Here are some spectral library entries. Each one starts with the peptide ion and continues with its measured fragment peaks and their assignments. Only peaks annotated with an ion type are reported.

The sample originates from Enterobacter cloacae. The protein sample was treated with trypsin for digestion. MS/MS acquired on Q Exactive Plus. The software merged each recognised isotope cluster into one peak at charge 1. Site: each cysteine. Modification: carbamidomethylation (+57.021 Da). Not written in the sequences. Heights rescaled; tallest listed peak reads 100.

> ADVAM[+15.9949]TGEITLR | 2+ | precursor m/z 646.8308
- 102.06;4 [immonium E]
- 143.12;5 [VA-CO internal]
- 158.09;4 [y1-NH3+]
- 159.08;5 [a2+]
- 171.11;7 [VA internal]
- 175.12;23 [y1+]
- 187.07;15 [b2+]
- 187.11;3 [DV-CO internal]
- 215.10;4 [DV internal]
- 219.08;14 [AM[+15.9949] internal]
- 249.09;3 [M[+15.9949]T internal]
- 258.15;11 [a3+]
- 286.14;54 [b3+]
- 288.20;5 [y2+]
- 320.13;4 [AM[+15.9949]T internal]
- 329.18;5 [a4+]
- 357.18;17 [b4+]
- 389.25;18 [y3+]
- 440.21;4 [b5-CH4SO+]
- 502.34;19 [y4+]
- 504.21;3 [b5+]
- 631.38;9 [y5+]
- 688.40;64 [y6+]
- 771.44;17 [y7-H2O+]
- 789.45;100 [y7+]
- 872.49;42 [y8-CH4SO+]
- 918.47;20 [y8-H2O+]
- 936.48;52 [y8+]
- 943.52;55 [y9-CH4SO+]
- 989.51;14 [y9-H2O+]
- 1007.52;42 [y9+]
- 1088.58;4 [y10-H2O+]
Match probability: 99%